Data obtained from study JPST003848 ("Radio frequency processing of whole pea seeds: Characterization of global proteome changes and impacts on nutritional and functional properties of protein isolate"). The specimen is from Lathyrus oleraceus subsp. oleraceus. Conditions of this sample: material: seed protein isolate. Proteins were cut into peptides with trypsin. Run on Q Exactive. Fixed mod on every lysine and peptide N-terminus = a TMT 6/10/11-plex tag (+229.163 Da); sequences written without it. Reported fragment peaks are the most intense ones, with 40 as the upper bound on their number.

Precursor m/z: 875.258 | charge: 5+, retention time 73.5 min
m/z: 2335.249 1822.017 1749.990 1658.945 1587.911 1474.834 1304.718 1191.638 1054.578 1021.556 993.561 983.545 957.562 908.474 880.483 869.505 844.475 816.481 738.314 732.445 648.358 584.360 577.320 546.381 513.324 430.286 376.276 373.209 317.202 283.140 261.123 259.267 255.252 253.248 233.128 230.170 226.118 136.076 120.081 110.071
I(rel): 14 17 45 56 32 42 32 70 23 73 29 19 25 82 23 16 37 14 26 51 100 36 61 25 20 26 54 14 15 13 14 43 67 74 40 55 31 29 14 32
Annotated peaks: 110.07 (H immonium) | 136.08 (Y immonium) | 226.12 (int. PQ) | 230.17 (whole tag) | 233.13 (int. PY-CO) | 261.12 (int. PY) | 283.14 (int. PQG) | 317.20 (b1) | 376.28 (y1) | 430.29 (b2) | 513.32 (b3-CH4SO) | 546.38 (y3) | 577.32 (b3) | 584.36 (b4-CH4SO) | 648.36 (b4) | 732.45 (y5) | 844.48 (b6-CH4SO) | 869.51 (y6) | 880.48 (a6) | 908.47 (b6) | 957.56 (b7-CH4SO) | 983.55 (y7) | 993.56 (a7) | 1021.56 (b7) | 1054.58 (y8) | 1191.64 (y9) | 1304.72 (y10) | 1474.83 (y12) | 1587.91 (y13) | 1658.95 (y14) | 1822.02 (y15)
Leading candidate: SLM(+15.99)APYLPQGGTGGGGSPYSEGGALYALGLIHANHGEGIK
How sure: strong, 90%
Runners-up: -
Mods: oxidation on M3
Formula: C189[13C]8H305N49[15N]2O59S
Intensity explained: 79%
Bond coverage: 18 of 39
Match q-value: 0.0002
Taxon: Pisum sativum
Stretches of unproven order: P5-Y6, P8-L25, G29-L30, G36-E37, G38-I39